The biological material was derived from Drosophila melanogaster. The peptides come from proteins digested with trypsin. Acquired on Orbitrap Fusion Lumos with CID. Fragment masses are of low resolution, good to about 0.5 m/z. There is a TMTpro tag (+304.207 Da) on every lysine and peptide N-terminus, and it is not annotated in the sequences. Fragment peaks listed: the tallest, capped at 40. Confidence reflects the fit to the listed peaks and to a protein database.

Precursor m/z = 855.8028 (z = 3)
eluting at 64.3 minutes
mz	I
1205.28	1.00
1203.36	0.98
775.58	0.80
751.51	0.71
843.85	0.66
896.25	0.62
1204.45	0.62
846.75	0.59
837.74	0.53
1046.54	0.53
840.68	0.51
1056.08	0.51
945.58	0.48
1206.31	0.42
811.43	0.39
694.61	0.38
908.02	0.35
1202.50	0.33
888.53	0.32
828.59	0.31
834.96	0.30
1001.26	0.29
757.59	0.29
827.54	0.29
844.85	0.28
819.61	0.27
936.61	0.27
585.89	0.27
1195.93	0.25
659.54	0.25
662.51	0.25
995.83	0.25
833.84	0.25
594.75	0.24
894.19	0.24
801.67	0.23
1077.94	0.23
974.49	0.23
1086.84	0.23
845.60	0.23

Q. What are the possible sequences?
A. AQASLPTNTFAITGHGENK - very high

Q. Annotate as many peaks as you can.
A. 775.58 -> b5, 751.51 -> y4, 896.25 -> y14^2, 1046.54 -> y7, 945.58 -> y6, 811.43 -> b13^2, 694.61 -> y3, 908.02 -> b15^2, 888.53 -> y5, 1001.26 -> b17^2, 757.59 -> b5-H2O, 936.61 -> b16^2, 585.89 -> b9-H2O^2, 659.54 -> b10-H2O^2, 662.51 -> b4, 594.75 -> b9^2, 1086.84 -> y18-H2O^2

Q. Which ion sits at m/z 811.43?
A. mz=811.43; ion=b13^2; description=the first 13 residues (AQASLPTNTFAIT), charge 2+